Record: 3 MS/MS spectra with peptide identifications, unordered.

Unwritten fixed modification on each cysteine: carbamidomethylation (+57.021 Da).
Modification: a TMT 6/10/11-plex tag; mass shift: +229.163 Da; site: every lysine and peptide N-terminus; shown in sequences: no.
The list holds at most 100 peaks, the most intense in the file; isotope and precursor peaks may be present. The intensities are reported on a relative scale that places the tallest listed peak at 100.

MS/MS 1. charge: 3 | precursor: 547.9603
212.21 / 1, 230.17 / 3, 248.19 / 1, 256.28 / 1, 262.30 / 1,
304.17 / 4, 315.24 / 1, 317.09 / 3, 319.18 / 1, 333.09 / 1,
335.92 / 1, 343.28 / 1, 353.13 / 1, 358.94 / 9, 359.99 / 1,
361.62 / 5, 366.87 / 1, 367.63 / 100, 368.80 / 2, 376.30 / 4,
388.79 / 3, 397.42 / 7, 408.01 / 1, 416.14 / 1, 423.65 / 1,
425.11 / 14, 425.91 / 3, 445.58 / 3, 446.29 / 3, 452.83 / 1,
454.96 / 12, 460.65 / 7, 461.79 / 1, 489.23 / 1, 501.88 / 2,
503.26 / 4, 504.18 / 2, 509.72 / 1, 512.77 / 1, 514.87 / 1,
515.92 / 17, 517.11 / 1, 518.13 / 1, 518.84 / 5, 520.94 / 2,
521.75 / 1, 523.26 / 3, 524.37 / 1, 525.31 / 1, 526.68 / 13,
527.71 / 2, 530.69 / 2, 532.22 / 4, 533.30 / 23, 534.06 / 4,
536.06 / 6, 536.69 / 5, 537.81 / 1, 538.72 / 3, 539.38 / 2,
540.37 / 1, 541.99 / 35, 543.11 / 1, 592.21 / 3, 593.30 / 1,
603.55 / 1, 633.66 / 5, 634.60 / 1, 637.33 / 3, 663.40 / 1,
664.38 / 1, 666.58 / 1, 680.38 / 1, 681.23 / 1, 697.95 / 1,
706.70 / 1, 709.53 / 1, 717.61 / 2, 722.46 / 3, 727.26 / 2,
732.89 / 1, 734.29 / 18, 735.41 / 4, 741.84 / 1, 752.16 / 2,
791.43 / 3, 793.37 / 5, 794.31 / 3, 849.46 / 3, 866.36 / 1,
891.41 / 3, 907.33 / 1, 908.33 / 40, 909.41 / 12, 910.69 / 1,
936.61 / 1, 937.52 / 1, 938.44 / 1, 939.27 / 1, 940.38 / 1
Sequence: SPPPNADPNM[+15.9949]K (confidence 0.99)
Intensity explained: 58% | Cleavages seen: 7 of 10
Peak labels: 317.09 is b1 | 361.62 is b5++ | 367.63 is y4++ | 376.30 is y1 | 425.11 is y5++ | 454.96 is b7++ | 460.65 is y6++ | 503.26 is b8++ | 523.26 is y2 | 524.37 is y2 13C | 541.99 is parent-H2O+++ | 637.33 is y3 | 722.46 is b5 | 734.29 is y4 | 735.41 is y4 13C | 793.37 is b6 | 794.31 is b6 13C | 849.46 is y5 | 908.33 is b7 | 909.41 is b7 13C

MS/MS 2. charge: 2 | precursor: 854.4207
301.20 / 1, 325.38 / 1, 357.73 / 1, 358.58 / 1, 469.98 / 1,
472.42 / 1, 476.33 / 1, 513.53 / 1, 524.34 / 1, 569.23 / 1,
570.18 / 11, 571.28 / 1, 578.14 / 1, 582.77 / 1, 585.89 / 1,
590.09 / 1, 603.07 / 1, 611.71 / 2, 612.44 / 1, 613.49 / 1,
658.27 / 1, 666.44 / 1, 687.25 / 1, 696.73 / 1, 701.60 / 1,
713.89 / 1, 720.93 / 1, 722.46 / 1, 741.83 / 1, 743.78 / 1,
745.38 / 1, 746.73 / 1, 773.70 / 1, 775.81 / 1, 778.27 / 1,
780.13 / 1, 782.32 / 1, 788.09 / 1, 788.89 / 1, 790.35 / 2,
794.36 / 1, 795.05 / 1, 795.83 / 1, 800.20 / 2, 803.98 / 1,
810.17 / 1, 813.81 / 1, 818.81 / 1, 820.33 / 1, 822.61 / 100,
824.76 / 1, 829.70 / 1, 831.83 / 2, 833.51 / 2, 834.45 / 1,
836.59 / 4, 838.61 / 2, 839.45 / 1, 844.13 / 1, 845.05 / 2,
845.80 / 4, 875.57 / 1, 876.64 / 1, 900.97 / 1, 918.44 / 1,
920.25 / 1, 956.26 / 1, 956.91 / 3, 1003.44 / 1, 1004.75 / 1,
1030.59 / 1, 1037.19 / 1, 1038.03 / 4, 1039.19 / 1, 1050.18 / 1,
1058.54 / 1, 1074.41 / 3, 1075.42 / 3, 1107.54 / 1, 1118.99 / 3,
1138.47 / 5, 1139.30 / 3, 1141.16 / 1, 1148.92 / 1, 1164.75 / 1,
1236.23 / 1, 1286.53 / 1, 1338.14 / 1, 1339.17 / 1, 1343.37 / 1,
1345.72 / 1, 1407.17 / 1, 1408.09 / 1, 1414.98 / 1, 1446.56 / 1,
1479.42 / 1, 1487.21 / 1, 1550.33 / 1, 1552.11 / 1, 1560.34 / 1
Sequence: AGPDYGQGM[+15.9949]NPISR (confidence 0.90)
Intensity explained: 10% | Cleavages seen: 1 of 13
Peak labels: 570.18 is b4 | 571.28 is b4 13C | 1138.47 is y10 | 1139.30 is y10 13C

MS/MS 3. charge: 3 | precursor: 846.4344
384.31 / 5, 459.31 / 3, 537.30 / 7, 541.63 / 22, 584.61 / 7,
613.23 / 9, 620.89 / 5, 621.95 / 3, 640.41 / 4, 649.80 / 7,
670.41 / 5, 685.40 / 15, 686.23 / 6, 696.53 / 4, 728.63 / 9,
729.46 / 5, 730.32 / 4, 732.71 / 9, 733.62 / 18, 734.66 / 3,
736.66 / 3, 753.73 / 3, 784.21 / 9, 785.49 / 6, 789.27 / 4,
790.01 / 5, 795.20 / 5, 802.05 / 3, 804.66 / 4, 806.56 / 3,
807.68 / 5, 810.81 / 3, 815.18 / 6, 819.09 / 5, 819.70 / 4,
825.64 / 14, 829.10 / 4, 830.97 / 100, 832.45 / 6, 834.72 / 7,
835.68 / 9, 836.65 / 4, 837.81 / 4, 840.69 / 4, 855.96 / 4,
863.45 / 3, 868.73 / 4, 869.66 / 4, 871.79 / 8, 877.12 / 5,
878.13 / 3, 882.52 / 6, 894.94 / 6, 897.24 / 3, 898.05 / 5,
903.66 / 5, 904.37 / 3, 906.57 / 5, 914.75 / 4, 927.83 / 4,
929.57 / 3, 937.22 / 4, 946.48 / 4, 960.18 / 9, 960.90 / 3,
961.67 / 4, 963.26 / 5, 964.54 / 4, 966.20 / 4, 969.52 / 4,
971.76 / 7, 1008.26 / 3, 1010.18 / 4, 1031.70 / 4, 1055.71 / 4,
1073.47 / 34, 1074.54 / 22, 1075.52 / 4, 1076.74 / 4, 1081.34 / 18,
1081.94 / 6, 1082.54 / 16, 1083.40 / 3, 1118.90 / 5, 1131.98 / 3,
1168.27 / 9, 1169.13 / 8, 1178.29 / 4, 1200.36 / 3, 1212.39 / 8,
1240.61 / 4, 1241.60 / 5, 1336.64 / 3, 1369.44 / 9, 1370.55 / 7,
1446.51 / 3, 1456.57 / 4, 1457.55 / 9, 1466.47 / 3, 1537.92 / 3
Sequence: MELDLELPAGASPAEGGGPGGGGLR (confidence 0.90)
Intensity explained: 43% | Cleavages seen: 7 of 24
Peak labels: 541.63 is y13++ | 584.61 is y14++ | 613.23 is y7 | 685.40 is b11++ | 728.63 is b12++ | 732.71 is y18++ | 784.21 is y10 | 789.27 is y19++ | 830.97 is b5 | 960.18 is b6 | 1073.47 is b7 | 1074.54 is b7 13C | 1081.34 is y13 | 1168.27 is y14 | 1169.13 is y14 13C | 1369.44 is b11 | 1370.55 is b11 13C | 1456.57 is b12

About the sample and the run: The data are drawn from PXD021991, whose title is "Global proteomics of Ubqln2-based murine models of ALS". Species listed for the study: Homo sapiens and Mus musculus. Sample details: material: hippocampus; tmt channels: Ubqln2 knockout and wild type littermates mixed; method: TMT10-plex SPS-MS3, Orbitrap Fusion; fraction: 1. The enzyme used for digestion was trypsin. Fragmentation was carried out by CID. MS2 resolution: low (0.5 m/z tolerance).